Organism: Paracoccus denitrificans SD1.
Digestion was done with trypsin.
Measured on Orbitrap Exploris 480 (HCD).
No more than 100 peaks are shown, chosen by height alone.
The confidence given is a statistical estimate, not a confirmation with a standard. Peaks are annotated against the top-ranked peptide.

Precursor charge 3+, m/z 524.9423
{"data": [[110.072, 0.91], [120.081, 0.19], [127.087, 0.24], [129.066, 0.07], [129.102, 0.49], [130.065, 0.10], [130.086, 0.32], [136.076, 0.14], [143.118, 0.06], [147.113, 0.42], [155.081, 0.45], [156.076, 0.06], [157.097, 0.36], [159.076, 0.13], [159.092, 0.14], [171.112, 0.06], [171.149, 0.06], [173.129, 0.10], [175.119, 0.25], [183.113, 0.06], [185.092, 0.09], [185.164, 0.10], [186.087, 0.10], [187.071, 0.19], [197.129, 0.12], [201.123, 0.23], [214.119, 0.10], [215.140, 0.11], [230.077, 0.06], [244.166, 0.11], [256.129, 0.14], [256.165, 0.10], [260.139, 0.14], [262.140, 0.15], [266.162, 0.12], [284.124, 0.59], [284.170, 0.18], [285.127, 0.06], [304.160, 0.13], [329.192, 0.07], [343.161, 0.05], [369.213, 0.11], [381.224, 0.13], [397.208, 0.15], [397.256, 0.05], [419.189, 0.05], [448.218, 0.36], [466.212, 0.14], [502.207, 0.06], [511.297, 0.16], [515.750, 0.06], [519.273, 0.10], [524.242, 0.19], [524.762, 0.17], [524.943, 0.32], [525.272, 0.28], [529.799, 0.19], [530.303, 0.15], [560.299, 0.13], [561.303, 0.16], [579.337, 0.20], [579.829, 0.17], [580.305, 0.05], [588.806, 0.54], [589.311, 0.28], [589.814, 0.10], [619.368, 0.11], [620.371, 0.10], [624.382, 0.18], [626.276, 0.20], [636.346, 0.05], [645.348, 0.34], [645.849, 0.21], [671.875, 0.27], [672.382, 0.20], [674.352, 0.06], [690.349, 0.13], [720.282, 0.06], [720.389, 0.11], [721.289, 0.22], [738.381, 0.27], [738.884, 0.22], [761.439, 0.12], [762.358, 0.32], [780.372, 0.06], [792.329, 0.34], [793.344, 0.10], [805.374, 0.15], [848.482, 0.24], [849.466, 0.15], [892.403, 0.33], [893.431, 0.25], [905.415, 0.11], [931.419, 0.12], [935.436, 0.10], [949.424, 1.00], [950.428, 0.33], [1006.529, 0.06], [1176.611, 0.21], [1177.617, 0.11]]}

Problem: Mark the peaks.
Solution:
* 110.072 = immonium H
* 127.087 = a2
* 129.102 = y1-H2O
* 130.086 = y1-NH3
* 143.118 = int IG-CO
* 147.113 = y1
* 155.081 = b2
* 159.076 = int GE-CO
* 171.112 = int IG
* 187.071 = int GE
* 230.077 = int GGD
* 256.129 = a3
* 266.162 = y2-H2O
* 284.124 = b3
* 284.170 = y2
* 285.127 = b3 isotope
* 343.161 = int IGGD
* 369.213 = a4
* 381.224 = y6++
* 397.208 = b4
* 397.256 = y3
* 466.212 = b10-H2O++
* 511.297 = y4
* 524.943 = parent+++
* 560.299 = y10++
* 588.806 = y11++
* 589.311 = y11++ isotope
* 589.814 = y11++ 2nd isotope
* 624.382 = y5
* 626.276 = b7
* 636.346 = y12-H2O++
* 645.348 = y12++
* 645.849 = y12++ isotope
* 738.381 = y14++
* 738.884 = y14++ isotope
* 761.439 = y6
* 931.419 = b10-H2O
* 1176.611 = y11
* 1177.617 = y11 isotope

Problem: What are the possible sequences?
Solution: PGEIGGDVSHLNLHK
Assignment confidence: 99%